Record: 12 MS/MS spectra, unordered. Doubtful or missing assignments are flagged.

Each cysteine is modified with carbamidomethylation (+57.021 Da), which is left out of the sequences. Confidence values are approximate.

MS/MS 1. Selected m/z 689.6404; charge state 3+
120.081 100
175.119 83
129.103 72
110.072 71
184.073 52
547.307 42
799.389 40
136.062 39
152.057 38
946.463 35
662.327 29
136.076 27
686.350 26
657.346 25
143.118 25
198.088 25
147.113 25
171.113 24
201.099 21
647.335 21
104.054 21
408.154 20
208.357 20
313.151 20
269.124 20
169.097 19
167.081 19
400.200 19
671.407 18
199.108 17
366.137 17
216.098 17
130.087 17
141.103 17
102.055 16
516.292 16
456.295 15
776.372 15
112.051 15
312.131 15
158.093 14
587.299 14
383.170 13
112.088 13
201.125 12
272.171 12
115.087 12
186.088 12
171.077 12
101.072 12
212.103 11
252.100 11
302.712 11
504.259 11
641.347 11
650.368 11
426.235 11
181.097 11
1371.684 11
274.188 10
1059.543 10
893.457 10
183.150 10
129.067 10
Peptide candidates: {"GGS[Phospho]QANTPTNLFHDAGLMR": "85%", "GGSQANT[Phospho]PTNLFHDAGLMR": "15%"}
The site of the modification is ambiguous.
Assigned peaks under the best match:
120.081 100 = imm(F)
175.119 83 = y1
129.103 72 = ?
110.072 71 = imm(H)
184.073 52 = b3-H3PO4
547.307 42 = y5
799.389 40 = y7
136.062 39 = ?
152.057 38 = ?
946.463 35 = y8
662.327 29 = y6
136.076 27 = ?
686.350 26 = y12++
657.346 25 = ?
143.118 25 = internal GL-CO
198.088 25 = internal NT-H2O
147.113 25 = ?
171.113 24 = internal GL
201.099 21 = ?
647.335 21 = ?
104.054 21 = imm(M)
408.154 20 = ?
208.357 20 = ?
313.151 20 = internal NTP
269.124 20 = ?
169.097 19 = ?
167.081 19 = ?
400.200 19 = y7++
671.407 18 = ?
199.108 17 = internal TP
366.137 17 = ?
216.098 17 = internal NT
130.087 17 = ?
141.103 17 = ?
102.055 16 = ?
516.292 16 = ?
456.295 15 = ?
776.372 15 = ?
112.051 15 = ?
312.131 15 = b4-H3PO4
158.093 14 = y1-NH3
587.299 14 = y10++
383.170 13 = b5-H3PO4
112.088 13 = imm(R-NH3)
201.125 12 = ?
272.171 12 = ?
115.087 12 = ?
186.088 12 = internal AN
171.077 12 = ?
101.072 12 = imm(Q)
212.103 11 = ?
252.100 11 = ?
302.712 11 = ?
504.259 11 = ?
641.347 11 = ?
650.368 11 = ?
426.235 11 = internal PTNL
181.097 11 = internal TP-H2O
1371.684 11 = y12
274.188 10 = ?
1059.543 10 = y9
893.457 10 = ?
183.150 10 = ?
129.067 10 = internal AG

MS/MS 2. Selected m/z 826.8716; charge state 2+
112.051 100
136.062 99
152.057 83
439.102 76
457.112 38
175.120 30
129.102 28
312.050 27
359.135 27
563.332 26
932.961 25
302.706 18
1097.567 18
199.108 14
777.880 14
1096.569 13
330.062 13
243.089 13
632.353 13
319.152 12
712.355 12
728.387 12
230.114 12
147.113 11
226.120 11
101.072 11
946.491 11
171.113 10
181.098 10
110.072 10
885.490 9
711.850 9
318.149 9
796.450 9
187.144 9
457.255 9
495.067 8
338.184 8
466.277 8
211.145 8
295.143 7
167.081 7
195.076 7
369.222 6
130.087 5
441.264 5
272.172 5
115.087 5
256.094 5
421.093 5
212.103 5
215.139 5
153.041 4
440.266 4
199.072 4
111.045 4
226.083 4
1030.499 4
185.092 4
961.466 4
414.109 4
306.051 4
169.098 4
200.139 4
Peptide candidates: {"ITTQQAS[Phospho]IS[Phospho]PPPPR": "65%", "ITT[Phospho]QQASIS[Phospho]PPPPR": "20%", "anything else": "15%"}
The site of the modification is ambiguous.
Assigned peaks under the best match:
112.051 100 = ?
136.062 99 = ?
152.057 83 = ?
439.102 76 = ?
457.112 38 = ?
175.120 30 = y1
129.102 28 = ?
312.050 27 = ?
359.135 27 = ?
563.332 26 = y5
932.961 25 = ?
302.706 18 = ?
1097.567 18 = ?
199.108 14 = ?
777.880 14 = p-H3PO4++
1096.569 13 = ?
330.062 13 = ?
243.089 13 = ?
632.353 13 = y6-H3PO4
319.152 12 = ?
712.355 12 = b7-H3PO4
728.387 12 = ?
230.114 12 = ?
147.113 11 = ?
226.120 11 = ?
101.072 11 = imm(Q)
946.491 11 = ?
171.113 10 = ?
181.098 10 = ?
110.072 10 = ?
885.490 9 = ?
711.850 9 = ?
318.149 9 = ?
796.450 9 = ?
187.144 9 = a2
457.255 9 = ?
495.067 8 = ?
338.184 8 = ?
466.277 8 = y4
211.145 8 = ?
295.143 7 = ?
167.081 7 = ?
195.076 7 = ?
369.222 6 = y3
130.087 5 = ?
441.264 5 = ?
272.172 5 = y2
115.087 5 = ?
256.094 5 = ?
421.093 5 = ?
212.103 5 = ?
215.139 5 = b2
153.041 4 = ?
440.266 4 = ?
199.072 4 = ?
111.045 4 = ?
226.083 4 = ?
1030.499 4 = ?
185.092 4 = ?
961.466 4 = ?
414.109 4 = ?
306.051 4 = ?
169.098 4 = ?
200.139 4 = ?

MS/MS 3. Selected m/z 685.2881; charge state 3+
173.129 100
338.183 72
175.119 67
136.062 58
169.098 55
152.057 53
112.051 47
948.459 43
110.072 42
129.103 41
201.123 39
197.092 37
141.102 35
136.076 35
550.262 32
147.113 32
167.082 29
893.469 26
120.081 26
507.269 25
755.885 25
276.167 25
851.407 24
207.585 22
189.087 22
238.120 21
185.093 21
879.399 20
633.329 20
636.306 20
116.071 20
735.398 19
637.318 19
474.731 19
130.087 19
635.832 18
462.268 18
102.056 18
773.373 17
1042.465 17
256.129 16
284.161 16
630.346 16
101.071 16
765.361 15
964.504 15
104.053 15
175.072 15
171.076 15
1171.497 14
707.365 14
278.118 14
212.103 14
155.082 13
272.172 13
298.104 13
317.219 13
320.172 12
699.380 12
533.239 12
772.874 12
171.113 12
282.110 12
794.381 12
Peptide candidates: {"[Acetyl]-TAVS[Phospho]LHAS[Phospho]HPGSAEFGQR": "35%", "[Acetyl]-T[Phospho]AVSLHAS[Phospho]HPGSAEFGQR": "30%", "[Acetyl]-T[Phospho]AVS[Phospho]LHASHPGSAEFGQR": "20%"}
The site of the modification is ambiguous.
Assigned peaks under the best match:
173.129 100 = ?
338.183 72 = ?
175.119 67 = y1
136.062 58 = ?
169.098 55 = ?
152.057 53 = ?
112.051 47 = ?
948.459 43 = y9
110.072 42 = imm(H)
129.103 41 = ?
201.123 39 = ?
197.092 37 = b2-H2O
141.102 35 = ?
136.076 35 = ?
550.262 32 = ?
147.113 32 = ?
167.082 29 = ?
893.469 26 = ?
120.081 26 = imm(F)
507.269 25 = y4
755.885 25 = ?
276.167 25 = ?
851.407 24 = y8
207.585 22 = ?
189.087 22 = ?
238.120 21 = ?
185.093 21 = ?
879.399 20 = ?
633.329 20 = b6-H3PO4
636.306 20 = y5
116.071 20 = a1
735.398 19 = ?
637.318 19 = ?
474.731 19 = y9++
130.087 19 = ?
635.832 18 = ?
462.268 18 = ?
102.056 18 = imm(E)
773.373 17 = ?
1042.465 17 = ?
256.129 16 = ?
284.161 16 = ?
630.346 16 = ?
101.071 16 = imm(Q)
765.361 15 = ?
964.504 15 = ?
104.053 15 = ?
175.072 15 = ?
171.076 15 = ?
1171.497 14 = ?
707.365 14 = ?
278.118 14 = ?
212.103 14 = ?
155.082 13 = ?
272.172 13 = ?
298.104 13 = ?
317.219 13 = ?
320.172 12 = ?
699.380 12 = ?
533.239 12 = ?
772.874 12 = ?
171.113 12 = ?
282.110 12 = ?
794.381 12 = y7

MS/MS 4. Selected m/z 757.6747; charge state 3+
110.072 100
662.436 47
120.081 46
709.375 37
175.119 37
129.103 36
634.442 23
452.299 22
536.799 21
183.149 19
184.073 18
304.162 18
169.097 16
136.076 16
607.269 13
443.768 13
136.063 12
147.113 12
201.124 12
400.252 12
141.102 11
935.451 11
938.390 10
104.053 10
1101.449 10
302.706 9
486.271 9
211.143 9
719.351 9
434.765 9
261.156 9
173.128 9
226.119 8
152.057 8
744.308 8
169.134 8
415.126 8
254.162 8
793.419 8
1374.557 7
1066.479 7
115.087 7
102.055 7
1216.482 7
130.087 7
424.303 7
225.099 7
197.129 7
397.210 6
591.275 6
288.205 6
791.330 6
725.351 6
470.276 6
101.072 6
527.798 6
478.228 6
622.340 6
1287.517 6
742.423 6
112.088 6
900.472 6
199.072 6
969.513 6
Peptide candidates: {"RVPVPLHSADYFS[Phospho]DESSER": "99%"}
Assigned peaks:
110.072 100 = imm(H)
662.436 47 = b6
120.081 46 = b2-NH3++
709.375 37 = ?
175.119 37 = y1
129.103 36 = ?
634.442 23 = a6
452.299 22 = b4
536.799 21 = b10++
183.149 19 = internal PL-CO
184.073 18 = ?
304.162 18 = y2
169.097 16 = ?
136.076 16 = imm(Y)
607.269 13 = y5
443.768 13 = b8++
136.063 12 = ?
147.113 12 = ?
201.124 12 = ?
400.252 12 = b7++
141.102 11 = ?
935.451 11 = b17-H3PO4++
938.390 10 = y8-H3PO4
104.053 10 = ?
1101.449 10 = y9-H3PO4
302.706 9 = ?
486.271 9 = ?
211.143 9 = internal PL
719.351 9 = ?
434.765 9 = b8-H2O++
261.156 9 = ?
173.128 9 = ?
226.119 8 = ?
152.057 8 = ?
744.308 8 = ?
169.134 8 = internal VP-CO
415.126 8 = ?
254.162 8 = ?
793.419 8 = ?
1374.557 7 = y12-H3PO4
1066.479 7 = ?
115.087 7 = ?
102.055 7 = imm(E)
1216.482 7 = y10-H3PO4
130.087 7 = ?
424.303 7 = a4
225.099 7 = internal HS
197.129 7 = internal VP
397.210 6 = ?
591.275 6 = ?
288.205 6 = ?
791.330 6 = ?
725.351 6 = ?
470.276 6 = b9-H2O++
101.072 6 = ?
527.798 6 = b10-H2O++
478.228 6 = y4
622.340 6 = ?
1287.517 6 = y11-H3PO4
742.423 6 = ?
112.088 6 = imm(R-NH3)
900.472 6 = ?
199.072 6 = ?
969.513 6 = ?

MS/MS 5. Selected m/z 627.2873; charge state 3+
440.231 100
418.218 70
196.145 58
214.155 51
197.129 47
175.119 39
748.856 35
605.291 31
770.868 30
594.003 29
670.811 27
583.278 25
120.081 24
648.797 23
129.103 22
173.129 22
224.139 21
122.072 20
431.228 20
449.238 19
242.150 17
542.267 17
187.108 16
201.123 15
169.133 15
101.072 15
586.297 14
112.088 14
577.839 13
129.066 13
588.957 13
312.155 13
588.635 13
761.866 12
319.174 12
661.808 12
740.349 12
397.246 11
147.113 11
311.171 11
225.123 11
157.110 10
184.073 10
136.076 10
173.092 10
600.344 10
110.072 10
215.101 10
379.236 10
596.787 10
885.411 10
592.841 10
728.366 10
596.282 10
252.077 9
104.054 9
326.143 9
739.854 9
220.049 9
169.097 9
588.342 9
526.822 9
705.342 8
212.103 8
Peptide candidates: {"QLSLMSQDHRPTS[Phospho]SGR": "50%", "QLSLMSQDHRPT[Phospho]SSGR": "25%", "QLSLMS[Phospho]QDHRPTSSGR": "10%", "anything else": "15%"}
The site of the modification is ambiguous.
Assigned peaks under the best match:
440.231 100 = y8-H3PO4++
418.218 70 = ?
196.145 58 = ?
214.155 51 = a2
197.129 47 = ?
175.119 39 = y1
748.856 35 = ?
605.291 31 = y11-H3PO4++
770.868 30 = y14-H3PO4++
594.003 29 = ?
670.811 27 = y12-H3PO4++
583.278 25 = ?
120.081 24 = ?
648.797 23 = ?
129.103 22 = ?
173.129 22 = ?
224.139 21 = b2-H2O
122.072 20 = ?
431.228 20 = ?
449.238 19 = ?
242.150 17 = b2
542.267 17 = ?
187.108 16 = ?
201.123 15 = ?
169.133 15 = ?
101.072 15 = a1
586.297 14 = y6-H3PO4
112.088 14 = imm(R-NH3)
577.839 13 = ?
129.066 13 = ?
588.957 13 = ?
312.155 13 = b3-NH3
588.635 13 = ?
761.866 12 = ?
319.174 12 = y3
661.808 12 = ?
740.349 12 = ?
397.246 11 = ?
147.113 11 = ?
311.171 11 = b3-H2O
225.123 11 = b2-NH3
157.110 10 = y1-H2O
184.073 10 = ?
136.076 10 = ?
173.092 10 = ?
600.344 10 = ?
110.072 10 = imm(H)
215.101 10 = ?
379.236 10 = ?
596.787 10 = ?
885.411 10 = b8-H2O
592.841 10 = ?
728.366 10 = ?
596.282 10 = ?
252.077 9 = ?
104.054 9 = imm(M)
326.143 9 = ?
739.854 9 = ?
220.049 9 = ?
169.097 9 = ?
588.342 9 = ?
526.822 9 = ?
705.342 8 = ?
212.103 8 = ?

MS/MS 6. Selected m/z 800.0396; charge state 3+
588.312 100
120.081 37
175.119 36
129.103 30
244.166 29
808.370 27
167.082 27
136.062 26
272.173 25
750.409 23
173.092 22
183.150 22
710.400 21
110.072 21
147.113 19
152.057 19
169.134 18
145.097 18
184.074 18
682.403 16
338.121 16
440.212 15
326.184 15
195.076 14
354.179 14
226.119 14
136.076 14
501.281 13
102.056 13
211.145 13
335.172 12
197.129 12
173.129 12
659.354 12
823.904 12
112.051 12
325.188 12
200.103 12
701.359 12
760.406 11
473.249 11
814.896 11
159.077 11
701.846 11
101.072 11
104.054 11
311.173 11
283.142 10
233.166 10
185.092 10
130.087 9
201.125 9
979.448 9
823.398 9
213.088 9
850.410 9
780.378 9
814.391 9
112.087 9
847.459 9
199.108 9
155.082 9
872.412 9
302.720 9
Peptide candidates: {"RLSQS[Phospho]GVPLNDTAEFDPQTSR": "50%", "RLS[Phospho]QSGVPLNDTAEFDPQTSR": "40%"}
The site of the modification is ambiguous.
Assigned peaks under the best match:
588.312 100 = y5
120.081 37 = imm(F)
175.119 36 = y1
129.103 30 = ?
244.166 29 = ?
808.370 27 = b7
167.082 27 = ?
136.062 26 = ?
272.173 25 = ?
750.409 23 = ?
173.092 22 = ?
183.150 22 = ?
710.400 21 = b7-H3PO4
110.072 21 = ?
147.113 19 = ?
152.057 19 = ?
169.134 18 = ?
145.097 18 = ?
184.074 18 = ?
682.403 16 = ?
338.121 16 = ?
440.212 15 = internal PLND
326.184 15 = ?
195.076 14 = ?
354.179 14 = ?
226.119 14 = ?
136.076 14 = ?
501.281 13 = ?
102.056 13 = imm(E)
211.145 13 = ?
335.172 12 = ?
197.129 12 = ?
173.129 12 = ?
659.354 12 = ?
823.904 12 = ?
112.051 12 = ?
325.188 12 = internal PLN
200.103 12 = ?
701.359 12 = ?
760.406 11 = ?
473.249 11 = y4-H2O
814.896 11 = ?
159.077 11 = ?
701.846 11 = ?
101.072 11 = imm(Q)
104.054 11 = ?
311.173 11 = ?
283.142 10 = ?
233.166 10 = ?
185.092 10 = ?
130.087 9 = ?
201.125 9 = ?
979.448 9 = y8
823.398 9 = ?
213.088 9 = ?
850.410 9 = y7
780.378 9 = a7
814.391 9 = ?
112.087 9 = imm(R-NH3)
847.459 9 = ?
199.108 9 = ?
155.082 9 = ?
872.412 9 = ?
302.720 9 = ?

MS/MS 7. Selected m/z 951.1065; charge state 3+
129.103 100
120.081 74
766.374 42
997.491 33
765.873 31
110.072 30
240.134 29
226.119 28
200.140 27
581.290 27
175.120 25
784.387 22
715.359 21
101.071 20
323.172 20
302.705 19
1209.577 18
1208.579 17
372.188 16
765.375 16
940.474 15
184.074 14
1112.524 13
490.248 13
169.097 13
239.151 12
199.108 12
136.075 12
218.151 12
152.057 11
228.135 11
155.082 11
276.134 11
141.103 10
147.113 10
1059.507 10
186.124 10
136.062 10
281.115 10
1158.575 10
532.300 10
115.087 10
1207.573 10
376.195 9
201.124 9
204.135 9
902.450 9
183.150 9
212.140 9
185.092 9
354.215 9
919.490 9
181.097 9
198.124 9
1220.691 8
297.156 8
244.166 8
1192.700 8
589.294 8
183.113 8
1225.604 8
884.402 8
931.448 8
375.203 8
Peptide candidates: {"NIS[Phospho]DTQLAHAASAHELDGPGAPQPSMR": "45%", "NISDTQLAHAAS[Phospho]AHELDGPGAPQPSMR": "30%", "NISDT[Phospho]QLAHAASAHELDGPGAPQPSMR": "15%"}
The site of the modification is ambiguous.
Assigned peaks under the best match:
129.103 100 = ?
120.081 74 = ?
766.374 42 = ?
997.491 33 = y10
765.873 31 = ?
110.072 30 = imm(H)
240.134 29 = ?
226.119 28 = internal PGA
200.140 27 = a2
581.290 27 = ?
175.120 25 = y1
784.387 22 = ?
715.359 21 = y6
101.071 20 = imm(Q)
323.172 20 = internal PQP
302.705 19 = ?
1209.577 18 = y12-NH3 13C
1208.579 17 = y12-NH3
372.188 16 = ?
765.375 16 = ?
940.474 15 = y9
184.074 14 = ?
1112.524 13 = y11
490.248 13 = y4
169.097 13 = ?
239.151 12 = ?
199.108 12 = ?
136.075 12 = ?
218.151 12 = ?
152.057 11 = ?
228.135 11 = b2
155.082 11 = ?
276.134 11 = ?
141.103 10 = ?
147.113 10 = ?
1059.507 10 = ?
186.124 10 = ?
136.062 10 = ?
281.115 10 = ?
1158.575 10 = ?
532.300 10 = ?
115.087 10 = ?
1207.573 10 = ?
376.195 9 = ?
201.124 9 = ?
204.135 9 = ?
902.450 9 = ?
183.150 9 = ?
212.140 9 = ?
185.092 9 = ?
354.215 9 = ?
919.490 9 = ?
181.097 9 = ?
198.124 9 = ?
1220.691 8 = ?
297.156 8 = b3-H3PO4
244.166 8 = ?
1192.700 8 = ?
589.294 8 = ?
183.113 8 = ?
1225.604 8 = y12
884.402 8 = ?
931.448 8 = ?
375.203 8 = ?

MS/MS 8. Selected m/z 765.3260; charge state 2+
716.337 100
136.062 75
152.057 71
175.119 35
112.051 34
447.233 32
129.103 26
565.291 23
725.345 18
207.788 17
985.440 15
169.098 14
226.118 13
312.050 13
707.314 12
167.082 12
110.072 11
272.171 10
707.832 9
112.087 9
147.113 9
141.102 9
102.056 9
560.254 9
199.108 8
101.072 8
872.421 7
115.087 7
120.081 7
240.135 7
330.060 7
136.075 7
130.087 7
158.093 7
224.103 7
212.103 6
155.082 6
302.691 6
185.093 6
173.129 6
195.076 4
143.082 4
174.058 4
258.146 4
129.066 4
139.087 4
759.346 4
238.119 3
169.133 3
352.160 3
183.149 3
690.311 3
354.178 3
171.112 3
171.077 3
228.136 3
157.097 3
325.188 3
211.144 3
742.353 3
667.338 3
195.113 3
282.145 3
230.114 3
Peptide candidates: {"[Acetyl]-METRIS[Phospho]QDGAGSR": "99%"}
Assigned peaks:
716.337 100 = p-H3PO4++
136.062 75 = ?
152.057 71 = ?
175.119 35 = y1
112.051 34 = ?
447.233 32 = y5
129.103 26 = ?
565.291 23 = y11-H3PO4++
725.345 18 = ?
207.788 17 = ?
985.440 15 = b8-H3PO4
169.098 14 = ?
226.118 13 = ?
312.050 13 = ?
707.314 12 = ?
167.082 12 = ?
110.072 11 = ?
272.171 10 = ?
707.832 9 = ?
112.087 9 = imm(R-NH3)
147.113 9 = ?
141.102 9 = ?
102.056 9 = imm(E)
560.254 9 = b4
199.108 8 = ?
101.072 8 = imm(Q)
872.421 7 = y9-H3PO4
115.087 7 = ?
120.081 7 = ?
240.135 7 = ?
330.060 7 = ?
136.075 7 = ?
130.087 7 = ?
158.093 7 = y1-NH3
224.103 7 = ?
212.103 6 = ?
155.082 6 = ?
302.691 6 = ?
185.093 6 = ?
173.129 6 = ?
195.076 4 = ?
143.082 4 = ?
174.058 4 = b1
258.146 4 = ?
129.066 4 = ?
139.087 4 = ?
759.346 4 = y8-H3PO4
238.119 3 = ?
169.133 3 = ?
352.160 3 = ?
183.149 3 = ?
690.311 3 = y7
354.178 3 = ?
171.112 3 = ?
171.077 3 = ?
228.136 3 = ?
157.097 3 = ?
325.188 3 = ?
211.144 3 = ?
742.353 3 = b6-H3PO4
667.338 3 = ?
195.113 3 = ?
282.145 3 = ?
230.114 3 = ?

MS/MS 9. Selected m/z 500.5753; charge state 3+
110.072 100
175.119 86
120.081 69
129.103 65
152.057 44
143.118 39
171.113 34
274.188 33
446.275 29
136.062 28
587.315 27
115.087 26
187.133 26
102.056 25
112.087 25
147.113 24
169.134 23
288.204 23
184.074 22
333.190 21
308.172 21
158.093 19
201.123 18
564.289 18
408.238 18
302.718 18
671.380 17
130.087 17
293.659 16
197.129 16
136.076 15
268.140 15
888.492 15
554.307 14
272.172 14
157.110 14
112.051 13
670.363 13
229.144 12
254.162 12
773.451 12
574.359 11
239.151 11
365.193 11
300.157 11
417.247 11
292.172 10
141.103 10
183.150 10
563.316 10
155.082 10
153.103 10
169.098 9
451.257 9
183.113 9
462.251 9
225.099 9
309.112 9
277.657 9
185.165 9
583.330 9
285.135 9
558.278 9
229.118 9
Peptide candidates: {"RPPGSS[Phospho]PASHLASR": "70%", "RPPGS[Phospho]SPASHLASR": "30%"}
The site of the modification is ambiguous.
Assigned peaks under the best match:
110.072 100 = imm(H)
175.119 86 = y1
120.081 69 = ?
129.103 65 = ?
152.057 44 = ?
143.118 39 = ?
171.113 34 = ?
274.188 33 = ?
446.275 29 = y4
136.062 28 = ?
587.315 27 = ?
115.087 26 = ?
187.133 26 = ?
102.056 25 = ?
112.087 25 = imm(R-NH3)
147.113 24 = ?
169.134 23 = ?
288.204 23 = ?
184.074 22 = ?
333.190 21 = y3
308.172 21 = ?
158.093 19 = y1-NH3
201.123 18 = ?
564.289 18 = b6-H3PO4
408.238 18 = b4
302.718 18 = ?
671.380 17 = ?
130.087 17 = ?
293.659 16 = ?
197.129 16 = ?
136.076 15 = ?
268.140 15 = ?
888.492 15 = ?
554.307 14 = ?
272.172 14 = ?
157.110 14 = y1-H2O
112.051 13 = ?
670.363 13 = y6
229.144 12 = ?
254.162 12 = b2
773.451 12 = ?
574.359 11 = ?
239.151 11 = ?
365.193 11 = ?
300.157 11 = ?
417.247 11 = ?
292.172 10 = y5++
141.103 10 = ?
183.150 10 = ?
563.316 10 = ?
155.082 10 = ?
153.103 10 = ?
169.098 9 = ?
451.257 9 = ?
183.113 9 = ?
462.251 9 = ?
225.099 9 = ?
309.112 9 = ?
277.657 9 = ?
185.165 9 = ?
583.330 9 = y5
285.135 9 = ?
558.278 9 = ?
229.118 9 = ?

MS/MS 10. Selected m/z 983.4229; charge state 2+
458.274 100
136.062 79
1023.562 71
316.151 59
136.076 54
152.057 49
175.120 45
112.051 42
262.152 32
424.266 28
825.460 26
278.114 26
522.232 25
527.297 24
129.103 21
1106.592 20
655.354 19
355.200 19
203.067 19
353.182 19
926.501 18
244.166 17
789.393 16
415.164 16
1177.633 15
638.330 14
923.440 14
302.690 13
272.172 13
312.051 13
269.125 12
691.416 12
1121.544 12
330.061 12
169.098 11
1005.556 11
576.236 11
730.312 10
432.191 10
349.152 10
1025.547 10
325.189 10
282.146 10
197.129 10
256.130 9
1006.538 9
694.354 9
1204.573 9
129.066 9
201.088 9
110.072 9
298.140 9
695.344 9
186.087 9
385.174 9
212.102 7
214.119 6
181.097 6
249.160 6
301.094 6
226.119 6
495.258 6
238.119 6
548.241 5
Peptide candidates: {"SDIYNAT[Phospho]PTGLQS[Phospho]PVSR": "99%"}
Assigned peaks:
458.274 100 = y4
136.062 79 = ?
1023.562 71 = y10-H3PO4
316.151 59 = b3
136.076 54 = imm(Y)
152.057 49 = ?
175.120 45 = y1
112.051 42 = ?
262.152 32 = y2
424.266 28 = ?
825.460 26 = y8-H3PO4
278.114 26 = internal YN
522.232 25 = ?
527.297 24 = y5-H3PO4
129.103 21 = ?
1106.592 20 = ?
655.354 19 = y6-H3PO4
355.200 19 = ?
203.067 19 = b2
353.182 19 = ?
926.501 18 = y9-H3PO4
244.166 17 = ?
789.393 16 = ?
415.164 16 = ?
1177.633 15 = ?
638.330 14 = ?
923.440 14 = y8
302.690 13 = ?
272.172 13 = ?
312.051 13 = ?
269.125 12 = ?
691.416 12 = ?
1121.544 12 = y10
330.061 12 = ?
169.098 11 = ?
1005.556 11 = ?
576.236 11 = b5-NH3
730.312 10 = ?
432.191 10 = ?
349.152 10 = internal YNA
1025.547 10 = ?
325.189 10 = ?
282.146 10 = ?
197.129 10 = internal PV
256.130 9 = internal PTG
1006.538 9 = ?
694.354 9 = ?
1204.573 9 = y11-H3PO4
129.066 9 = ?
201.088 9 = ?
110.072 9 = ?
298.140 9 = b3-H2O
695.344 9 = ?
186.087 9 = internal NA
385.174 9 = ?
212.102 7 = ?
214.119 6 = ?
181.097 6 = ?
249.160 6 = ?
301.094 6 = ?
226.119 6 = ?
495.258 6 = ?
238.119 6 = internal PTG-H2O
548.241 5 = ?

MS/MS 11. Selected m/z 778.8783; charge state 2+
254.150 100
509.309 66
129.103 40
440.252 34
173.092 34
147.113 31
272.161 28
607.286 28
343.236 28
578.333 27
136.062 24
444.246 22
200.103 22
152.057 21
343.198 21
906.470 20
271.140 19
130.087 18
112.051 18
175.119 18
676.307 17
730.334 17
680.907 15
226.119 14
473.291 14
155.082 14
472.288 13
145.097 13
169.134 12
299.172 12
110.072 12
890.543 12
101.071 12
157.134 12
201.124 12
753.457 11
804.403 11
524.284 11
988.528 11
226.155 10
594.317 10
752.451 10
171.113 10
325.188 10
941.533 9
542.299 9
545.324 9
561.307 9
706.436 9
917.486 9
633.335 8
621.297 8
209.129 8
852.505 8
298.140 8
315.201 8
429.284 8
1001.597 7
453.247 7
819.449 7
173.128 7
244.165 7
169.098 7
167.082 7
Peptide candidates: {"ATVAQALKS[Phospho]PS[Phospho]PVK": "99%"}
Assigned peaks:
254.150 100 = b3-H2O
509.309 66 = y5-H3PO4
129.103 40 = y1-H2O
440.252 34 = ?
173.092 34 = b2
147.113 31 = y1
272.161 28 = b3
607.286 28 = y5
343.236 28 = y3
578.333 27 = ?
136.062 24 = ?
444.246 22 = ?
200.103 22 = internal AQ
152.057 21 = ?
343.198 21 = b4
906.470 20 = ?
271.140 19 = internal AQA
130.087 18 = y1-NH3
112.051 18 = ?
175.119 18 = ?
676.307 17 = y6-H3PO4
730.334 17 = ?
680.907 15 = ?
226.119 14 = ?
473.291 14 = ?
155.082 14 = b2-H2O
472.288 13 = ?
145.097 13 = a2
169.134 12 = ?
299.172 12 = internal VAQ
110.072 12 = ?
890.543 12 = ?
101.071 12 = imm(Q)
157.134 12 = ?
201.124 12 = internal TV
753.457 11 = ?
804.403 11 = y7-H3PO4
524.284 11 = b6-H2O
988.528 11 = y9-H3PO4
226.155 10 = ?
594.317 10 = y11-H3PO4++
752.451 10 = ?
171.113 10 = internal VA
325.188 10 = b4-H2O
941.533 9 = ?
542.299 9 = b6
545.324 9 = ?
561.307 9 = ?
706.436 9 = ?
917.486 9 = y8-H3PO4
633.335 8 = ?
621.297 8 = ?
209.129 8 = ?
852.505 8 = ?
298.140 8 = ?
315.201 8 = a4
429.284 8 = ?
1001.597 7 = ?
453.247 7 = b5-H2O
819.449 7 = ?
173.128 7 = internal TV-CO
244.165 7 = a3
169.098 7 = ?
167.082 7 = ?

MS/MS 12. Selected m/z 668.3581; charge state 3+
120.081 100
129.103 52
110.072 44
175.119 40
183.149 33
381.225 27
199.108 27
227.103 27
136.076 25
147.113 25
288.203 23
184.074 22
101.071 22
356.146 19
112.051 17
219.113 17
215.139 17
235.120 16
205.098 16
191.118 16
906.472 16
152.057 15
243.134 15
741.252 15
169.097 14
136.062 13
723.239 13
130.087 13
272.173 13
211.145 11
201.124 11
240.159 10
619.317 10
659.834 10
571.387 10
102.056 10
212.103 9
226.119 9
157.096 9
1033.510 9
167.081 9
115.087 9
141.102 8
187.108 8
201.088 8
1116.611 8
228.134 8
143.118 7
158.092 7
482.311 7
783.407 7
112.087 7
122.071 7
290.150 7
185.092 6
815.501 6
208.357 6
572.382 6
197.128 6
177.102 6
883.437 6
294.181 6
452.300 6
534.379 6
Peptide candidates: {"FAAEIAGVQPLPEEGIPHK": "90%"}
Assigned peaks:
120.081 100 = imm(F)
129.103 52 = y1-H2O
110.072 44 = imm(H)
175.119 40 = ?
183.149 33 = ?
381.225 27 = y3
199.108 27 = ?
227.103 27 = ?
136.076 25 = ?
147.113 25 = y1
288.203 23 = ?
184.074 22 = ?
101.071 22 = imm(Q)
356.146 19 = internal PEE
112.051 17 = ?
219.113 17 = b2
215.139 17 = ?
235.120 16 = ?
205.098 16 = ?
191.118 16 = y3++
906.472 16 = y8
152.057 15 = ?
243.134 15 = ?
741.252 15 = ?
169.097 14 = ?
136.062 13 = ?
723.239 13 = ?
130.087 13 = y1-NH3
272.173 13 = ?
211.145 11 = ?
201.124 11 = ?
240.159 10 = ?
619.317 10 = ?
659.834 10 = ?
571.387 10 = ?
102.056 10 = imm(E)
212.103 9 = ?
226.119 9 = ?
157.096 9 = ?
1033.510 9 = ?
167.081 9 = ?
115.087 9 = ?
141.102 8 = ?
187.108 8 = ?
201.088 8 = ?
1116.611 8 = y10
228.134 8 = internal AGV
143.118 7 = ?
158.092 7 = ?
482.311 7 = ?
783.407 7 = ?
112.087 7 = ?
122.071 7 = ?
290.150 7 = b3
185.092 6 = ?
815.501 6 = ?
208.357 6 = ?
572.382 6 = ?
197.128 6 = ?
177.102 6 = ?
883.437 6 = ?
294.181 6 = ?
452.300 6 = ?
534.379 6 = ?

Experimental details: The sample derives from Neurospora crassa. Protein digestion was performed with trypsin. Measured on Q Exactive.